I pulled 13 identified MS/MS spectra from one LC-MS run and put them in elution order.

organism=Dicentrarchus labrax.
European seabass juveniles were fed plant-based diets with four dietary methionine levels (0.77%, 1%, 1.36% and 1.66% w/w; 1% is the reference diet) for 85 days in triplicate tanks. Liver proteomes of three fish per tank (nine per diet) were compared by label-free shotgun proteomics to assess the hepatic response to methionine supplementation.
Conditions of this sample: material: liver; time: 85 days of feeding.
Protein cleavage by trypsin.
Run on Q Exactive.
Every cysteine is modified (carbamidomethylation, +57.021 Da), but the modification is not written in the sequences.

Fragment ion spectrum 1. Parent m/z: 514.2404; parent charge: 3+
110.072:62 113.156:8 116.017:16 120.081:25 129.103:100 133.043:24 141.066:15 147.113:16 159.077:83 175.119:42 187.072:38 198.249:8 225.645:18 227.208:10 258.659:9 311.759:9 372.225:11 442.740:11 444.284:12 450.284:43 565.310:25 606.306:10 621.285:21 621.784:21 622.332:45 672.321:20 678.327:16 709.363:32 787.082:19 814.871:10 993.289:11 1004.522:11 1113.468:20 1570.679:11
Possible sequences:
- DALKDECSGDFKR (prob. 99%)
Order taken from the database: D1-A2, D5-E6, F11-K12
Fragment ions: immonium F 120.081, immonium C(cam) 133.043, a2 159.077, y1 175.119, b2 187.072, y3++ 225.645, y3 450.284, y4 565.310, y10++ 621.285, y10++ isotope 621.784, y5 622.332, b6 672.321, y6 709.363, y9 1113.468

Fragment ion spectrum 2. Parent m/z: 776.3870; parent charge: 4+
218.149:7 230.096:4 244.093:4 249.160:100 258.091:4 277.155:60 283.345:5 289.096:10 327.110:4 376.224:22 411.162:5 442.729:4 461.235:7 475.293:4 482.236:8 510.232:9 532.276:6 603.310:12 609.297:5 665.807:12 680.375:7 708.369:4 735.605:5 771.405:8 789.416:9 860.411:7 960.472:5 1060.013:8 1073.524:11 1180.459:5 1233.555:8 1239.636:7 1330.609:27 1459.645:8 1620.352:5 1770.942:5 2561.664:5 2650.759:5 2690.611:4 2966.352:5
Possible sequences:
- YIVVVTDGHPITGYKEPCGGVQEAANEAK (prob. 90%)
Species: Dicentrarchus labrax
Order taken from the database: Y1-I2, V5-H9, P10-K15, G19-V21, Q22-E23, N26-E27, A28-K29
Fragment ions: y2 218.149, int. PC-CO 230.096, int. NE 244.093, a2 249.160, int. PC 258.091, b2 277.155, b3 376.224, int. TDGH 411.162, y4 461.235, b4 475.293, y5 532.276, y6 603.310, y13++ 665.807, y8 860.411, y20++ 1060.013, y11 1073.524, y12 1233.555, y13 1330.609, y14 1459.645

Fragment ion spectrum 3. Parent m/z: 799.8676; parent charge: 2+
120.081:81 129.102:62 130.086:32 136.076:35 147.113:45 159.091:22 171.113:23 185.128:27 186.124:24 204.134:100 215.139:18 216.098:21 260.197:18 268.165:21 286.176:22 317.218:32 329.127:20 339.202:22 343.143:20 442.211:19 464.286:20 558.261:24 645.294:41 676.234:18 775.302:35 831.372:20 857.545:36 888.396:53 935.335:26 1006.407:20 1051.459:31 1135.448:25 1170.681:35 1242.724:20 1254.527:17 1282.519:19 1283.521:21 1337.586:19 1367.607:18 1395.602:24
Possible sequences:
- DRDCEVCVTFLGK (prob. 99%)
Species: Dicentrarchus labrax
Order taken from the database: D1-E5, V8-T9
Fragment ions: immonium F 120.081, y1-H2O 129.102, y1-NH3 130.086, y1 147.113, y2-H2O 186.124, y2 204.134, y3 317.218, y4 464.286, b5 676.234, b6 775.302, b7 935.335, b9 1135.448, a10 1254.527, b10 1282.519, b10 isotope 1283.521, a11 1367.607, b11 1395.602

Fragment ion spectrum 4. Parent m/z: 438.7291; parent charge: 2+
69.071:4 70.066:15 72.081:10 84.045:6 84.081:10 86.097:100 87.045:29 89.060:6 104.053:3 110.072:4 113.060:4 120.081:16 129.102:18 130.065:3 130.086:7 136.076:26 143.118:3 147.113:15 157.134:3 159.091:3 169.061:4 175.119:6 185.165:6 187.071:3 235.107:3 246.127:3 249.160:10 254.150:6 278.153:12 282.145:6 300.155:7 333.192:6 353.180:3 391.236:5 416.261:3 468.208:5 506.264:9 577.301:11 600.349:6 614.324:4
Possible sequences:
- EGLADIMK (prob. 99%)
Species: Dicentrarchus labrax
Order taken from the database: E1-G2
Fragment ions: immonium E-H2O 84.045, immonium K-NH3 84.081, immonium L/I 86.097, immonium M 104.053, y1-H2O 129.102, y1-NH3 130.086, y1 147.113, b2-H2O 169.061, b2 187.071, y2 278.153, b3-H2O 282.145, b3 300.155, b4-H2O 353.180, y3 391.236, b5-H2O 468.208, y4 506.264, y5 577.301

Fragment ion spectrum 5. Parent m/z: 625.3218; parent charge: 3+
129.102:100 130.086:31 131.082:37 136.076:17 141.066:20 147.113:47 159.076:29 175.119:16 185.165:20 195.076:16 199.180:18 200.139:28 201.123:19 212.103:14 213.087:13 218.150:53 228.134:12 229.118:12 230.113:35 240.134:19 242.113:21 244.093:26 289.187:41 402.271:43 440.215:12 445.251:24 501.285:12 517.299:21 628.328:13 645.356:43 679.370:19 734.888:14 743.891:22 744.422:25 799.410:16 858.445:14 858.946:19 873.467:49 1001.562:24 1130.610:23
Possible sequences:
- GTTQENIEKEVQDIAAK (prob. 99%)
Species: Dicentrarchus labrax
Order taken from the database: G1-T2, T3-Q4, N6-I7
Fragment ions: y1-H2O 129.102, y1-NH3 130.086, a2 131.082, b2-H2O 141.066, y1 147.113, b2 159.076, y2-H2O 200.139, y2-NH3 201.123, int. TQ-H2O 212.103, y2 218.150, int. NI 228.134, int. EV 229.118, int. TQ 230.113, b3-H2O 242.113, int. EN 244.093, y3 289.187, y4 402.271, y9++ 501.285, y5 517.299, y6-NH3 628.328, y6 645.356, y12++ 679.370, y13-H2O++ 734.888, y13++ 743.891, y7 744.422, y14-NH3++ 799.410, y15++ 858.445, y15++ isotope 858.946, y8 873.467, y9 1001.562, y10 1130.610

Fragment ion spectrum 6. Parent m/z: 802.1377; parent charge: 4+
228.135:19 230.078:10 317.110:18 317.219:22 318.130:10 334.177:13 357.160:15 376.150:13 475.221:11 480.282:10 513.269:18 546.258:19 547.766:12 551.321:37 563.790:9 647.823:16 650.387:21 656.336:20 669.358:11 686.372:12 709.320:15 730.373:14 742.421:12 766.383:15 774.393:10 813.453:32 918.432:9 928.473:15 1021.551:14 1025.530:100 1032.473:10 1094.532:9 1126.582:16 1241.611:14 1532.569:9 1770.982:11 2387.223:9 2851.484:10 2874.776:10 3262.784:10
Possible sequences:
- QVIAHHPMQSISFASGGDTDTPDYVAYVAK (prob. 90%)
Species: Dicentrarchus labrax
Order taken from the database: Q1-V2, I3-H6, P7-A14, S15-T19, V28-K30
Fragment ions: b2 228.135, int. GGD 230.078, int. SGGD 317.110, y3 317.219, int. TDT 318.130, int. YVA 334.177, int. PMQ 357.160, int. PDY 376.150, int. PDYV 475.221, y4 480.282, y9++ 513.269, int. PDYVA 546.258, y5 551.321, y10++ 563.790, y6 650.387, b12-H2O++ 656.336, b6 686.372, int. PDYVAY 709.320, b14++ 774.393, y7 813.453, y8 928.473, y9 1025.530, y10 1126.582, y11 1241.611

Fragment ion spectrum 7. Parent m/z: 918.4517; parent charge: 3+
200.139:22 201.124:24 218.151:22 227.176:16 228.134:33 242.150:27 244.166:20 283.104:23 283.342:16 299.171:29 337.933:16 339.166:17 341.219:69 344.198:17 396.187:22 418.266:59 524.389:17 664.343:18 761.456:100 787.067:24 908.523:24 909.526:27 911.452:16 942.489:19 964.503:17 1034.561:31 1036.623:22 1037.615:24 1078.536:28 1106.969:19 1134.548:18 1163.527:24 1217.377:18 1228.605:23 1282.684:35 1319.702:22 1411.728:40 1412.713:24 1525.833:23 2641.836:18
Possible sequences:
- GQLNGQSGEETQLEMDKFPFVSLAK (prob. 90%)
Order taken from the database: G1-L3, N4-Q6, S7-L13, M15-D16, P19-V21, S22-L23, A24-K25
Fragment ions: y2-H2O 200.139, y2-NH3 201.124, y2 218.151, b3 299.171, int. PFV 344.198, b4-NH3 396.187, y4 418.266, y7 761.456, y8 908.523, y8 isotope 909.526, y9 1036.623, y19++ 1078.536, y11 1282.684, y12 1411.728

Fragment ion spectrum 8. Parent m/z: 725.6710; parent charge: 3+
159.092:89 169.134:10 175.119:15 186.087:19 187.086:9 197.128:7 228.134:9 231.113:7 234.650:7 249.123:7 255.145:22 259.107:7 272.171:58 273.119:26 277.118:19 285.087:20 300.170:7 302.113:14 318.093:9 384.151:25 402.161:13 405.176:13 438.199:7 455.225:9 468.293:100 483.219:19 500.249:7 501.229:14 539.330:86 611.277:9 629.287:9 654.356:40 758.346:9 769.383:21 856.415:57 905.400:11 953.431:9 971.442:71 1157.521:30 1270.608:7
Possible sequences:
- ESGQVQFELWDSDDAPVPR (prob. 99%)
Species: Dicentrarchus labrax
Order taken from the database: E1-Q4, F7-E8, P16-V17
Fragment ions: immonium W 159.092, int. PV-CO 169.134, y1 175.119, int. GQ 186.087, int. PV 197.128, int. QV 228.134, y4++ 234.650, int. FE-CO 249.123, y2-NH3 255.145, int. FE-H2O 259.107, y2 272.171, int. SGQ 273.119, int. FE 277.118, int. LW 300.170, int. WD 302.113, int. DSD 318.093, b4-H2O 384.151, b4 402.161, int. QFE 405.176, y4 468.293, b5-H2O 483.219, b5 501.229, y5 539.330, b6-H2O 611.277, b6 629.287, y6 654.356, b7-H2O 758.346, y7 769.383, y8 856.415, b8 905.400, y9-H2O 953.431, y9 971.442, y10 1157.521, y11 1270.608

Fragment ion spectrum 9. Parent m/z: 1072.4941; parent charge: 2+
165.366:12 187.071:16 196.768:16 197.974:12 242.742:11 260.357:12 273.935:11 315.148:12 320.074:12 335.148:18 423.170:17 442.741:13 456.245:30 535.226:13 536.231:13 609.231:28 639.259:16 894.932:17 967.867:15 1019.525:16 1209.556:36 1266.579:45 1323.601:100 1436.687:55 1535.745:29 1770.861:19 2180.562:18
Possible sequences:
- EGVYCVLGGPSFETIAECR (prob. 90%)
Order taken from the database: E1-G2, V3-C5, P10-F12, E13-I15, A16-E17, C18-R19
Fragment ions: b2 187.071, y2 335.148, int. VYC 423.170, y4 535.226, b5 609.231, y10 1209.556, b12 1266.579, y12 1323.601, y13 1436.687, y14 1535.745

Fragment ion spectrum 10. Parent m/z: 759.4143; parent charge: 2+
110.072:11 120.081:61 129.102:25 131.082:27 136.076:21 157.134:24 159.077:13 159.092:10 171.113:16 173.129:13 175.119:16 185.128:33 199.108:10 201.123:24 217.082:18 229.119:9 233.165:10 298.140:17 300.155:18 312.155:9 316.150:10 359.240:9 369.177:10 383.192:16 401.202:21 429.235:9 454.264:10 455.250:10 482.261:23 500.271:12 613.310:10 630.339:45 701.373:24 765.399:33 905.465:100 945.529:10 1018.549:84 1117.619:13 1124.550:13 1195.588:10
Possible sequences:
- ALDTVLFGAPLMNR (prob. 99%)
Species: Dicentrarchus labrax
Order taken from the database: A1-L2, F7-G8, P10-N13
Fragment ions: immonium F 120.081, a2 157.134, int. TV-CO 173.129, y1 175.119, b2 185.128, int. TV 201.123, int. DT 217.082, int. LD 229.119, int. DTV-H2O 298.140, b3 300.155, int. DTV 316.150, b4-H2O 383.192, b4 401.202, int. LDTV 429.235, b5-H2O 482.261, b5 500.271, y5-NH3 613.310, y5 630.339, y6 701.373, y8 905.465, y9 1018.549, y10 1117.619

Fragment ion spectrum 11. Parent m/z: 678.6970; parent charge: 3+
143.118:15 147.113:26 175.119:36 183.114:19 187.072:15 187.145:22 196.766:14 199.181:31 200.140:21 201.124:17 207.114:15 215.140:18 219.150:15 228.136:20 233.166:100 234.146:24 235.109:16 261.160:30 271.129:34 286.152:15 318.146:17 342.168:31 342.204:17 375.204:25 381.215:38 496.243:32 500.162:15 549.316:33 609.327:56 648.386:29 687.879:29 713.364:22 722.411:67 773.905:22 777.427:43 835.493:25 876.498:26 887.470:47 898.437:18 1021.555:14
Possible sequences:
- FLNLGDDRNIVEVFVAGR (prob. 99%)
Species: Dicentrarchus labrax
Order taken from the database: F1-L2, G5-D6, D7-I10, F14-G17
Fragment ions: y1 175.119, int. VAG 228.136, a2 233.166, b2 261.160, y3-NH3 286.152, int. IVE 342.204, b3 375.204, y5 549.316, y6 648.386, y12++ 687.879, y14++ 773.905, y7 777.427, y8 876.498, y16++ 887.470

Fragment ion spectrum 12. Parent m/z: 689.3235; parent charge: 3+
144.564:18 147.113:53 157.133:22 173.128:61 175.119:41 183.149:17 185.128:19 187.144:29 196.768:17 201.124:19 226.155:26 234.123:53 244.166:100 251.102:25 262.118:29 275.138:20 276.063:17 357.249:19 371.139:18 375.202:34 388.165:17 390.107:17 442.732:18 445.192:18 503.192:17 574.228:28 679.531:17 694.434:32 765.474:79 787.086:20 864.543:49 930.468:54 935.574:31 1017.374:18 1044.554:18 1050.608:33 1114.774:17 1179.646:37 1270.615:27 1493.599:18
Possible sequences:
- NFLDGDEMTLADCNLLPK (prob. 90%)
Species: Dicentrarchus labrax
Order taken from the database: N1-F2, D4-L10, A11-L15
Fragment ions: y1 147.113, y2-H2O 226.155, a2 234.123, y2 244.166, b2 262.118, y3 357.249, b3 375.202, int. CNL 388.165, int. DCN 390.107, int. DCNL 503.192, y8 930.468

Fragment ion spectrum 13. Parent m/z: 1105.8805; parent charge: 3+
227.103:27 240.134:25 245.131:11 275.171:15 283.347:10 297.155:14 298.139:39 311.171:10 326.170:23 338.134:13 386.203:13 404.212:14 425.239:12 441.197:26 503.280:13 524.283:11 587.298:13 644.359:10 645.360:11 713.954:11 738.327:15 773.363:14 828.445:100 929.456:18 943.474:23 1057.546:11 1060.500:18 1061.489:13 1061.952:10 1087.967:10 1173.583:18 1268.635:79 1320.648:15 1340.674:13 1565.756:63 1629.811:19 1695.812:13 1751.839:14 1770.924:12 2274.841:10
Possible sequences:
- AEKDETVGVMIFSTIEPEAPDLDPVEVEQK (prob. 90%)
Species: Dicentrarchus labrax
Order taken from the database: A1-V7, G8-V9, S13-E16, P17-A19, P20-L22, P24-E26, Q29-K30
Fragment ions: int. EP 227.103, int. MI 245.131, y2 275.171, int. PEA 298.139, b3-H2O 311.171, int. PDL 326.170, y3-H2O 386.203, y3 404.212, int. LDPV 425.239, int. PDLD 441.197, y4 503.280, b11++ 587.298, b7 773.363, y7 828.445, b9 929.456, y8 943.474, b10 1060.500, b11 1173.583, y11 1268.635, b12 1320.648, y14 1565.756